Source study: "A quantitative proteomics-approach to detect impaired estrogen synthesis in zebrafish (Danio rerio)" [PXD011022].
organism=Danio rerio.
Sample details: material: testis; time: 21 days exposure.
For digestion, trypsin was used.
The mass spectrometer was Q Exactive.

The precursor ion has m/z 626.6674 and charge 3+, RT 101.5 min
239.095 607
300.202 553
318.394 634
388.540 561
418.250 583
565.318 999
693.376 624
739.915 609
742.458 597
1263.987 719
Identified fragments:
742.46,y6
418.25,b2 +(tmt)-ST
565.32,b3 +F
693.38,b4 +Q
Best candidate: (tmt)-STFQEAQDILNNLR
Certainty: highly likely, 90%
Other contenders: none in contention
Modified residues: a TMT 6/10/11-plex tag on the N-terminus | Elemental formula: C78[13C]4H133N22[15N]O27 | Precursor mass error: -2.2 ppm | Explained intensity: 43% | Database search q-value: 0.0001 | From protein: Laminin subunit gamma-1 (lamc1, Q1LVF0) | Position in protein: 1342-1355 | Precursor neutral mass: 1876.980 Da